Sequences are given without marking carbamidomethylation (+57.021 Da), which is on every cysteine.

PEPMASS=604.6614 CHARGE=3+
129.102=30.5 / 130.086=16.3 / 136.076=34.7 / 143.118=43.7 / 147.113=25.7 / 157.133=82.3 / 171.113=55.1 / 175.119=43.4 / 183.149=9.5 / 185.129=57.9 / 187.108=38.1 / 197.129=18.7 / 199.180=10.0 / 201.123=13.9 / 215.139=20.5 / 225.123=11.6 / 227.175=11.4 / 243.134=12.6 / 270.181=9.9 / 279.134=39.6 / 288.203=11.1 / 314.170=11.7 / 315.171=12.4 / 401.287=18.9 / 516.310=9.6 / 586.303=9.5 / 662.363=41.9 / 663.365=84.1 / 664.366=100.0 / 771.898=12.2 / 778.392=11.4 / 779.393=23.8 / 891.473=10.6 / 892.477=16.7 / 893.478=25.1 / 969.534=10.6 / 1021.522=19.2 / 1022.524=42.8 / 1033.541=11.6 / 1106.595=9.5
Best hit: VAVATLSHEQM(+15.99)IDLLR 0.90
PTMs: oxidation on M11 | Molecular formula: C78H134N22O25S | Calculated monoisotopic mass: 1810.9611 Da | Intensity explained: 22% | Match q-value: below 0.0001 | Protein match: Signal-induced proliferation-associated 1-like protein 1 (Sipa1l1, Q8C0T5) | Protein positions: 1000-1015 | Species: Mus musculus | Neutral mass: 1810.962 Da
Ion assignments: 175.12 is y1 +R, 288.20 is y2 +L, 401.29 is y3 +L, 516.31 is y4 +D, 1033.54 is y8, 771.90 is y13²⁺, 171.11 is b2 +VA, 270.18 is b3 +V, 969.53 is y8-CH4SO, 1106.60 is y9-CH4SO, 143.12 is a2

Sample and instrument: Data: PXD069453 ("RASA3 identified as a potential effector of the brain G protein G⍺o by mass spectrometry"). The material is from Mus musculus. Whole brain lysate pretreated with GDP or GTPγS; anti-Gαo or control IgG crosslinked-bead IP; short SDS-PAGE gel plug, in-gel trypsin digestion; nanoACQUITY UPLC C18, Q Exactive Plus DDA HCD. Recorded for this sample: material: whole brain lysate immunoprecipitate; treatment: anti-Gαo IP, GTPγS; dose: 100 µM nucleotide; extract: gel plug in-gel tryptic digest. The digesting enzyme was trypsin. Mass spectrometer: Q Exactive Plus.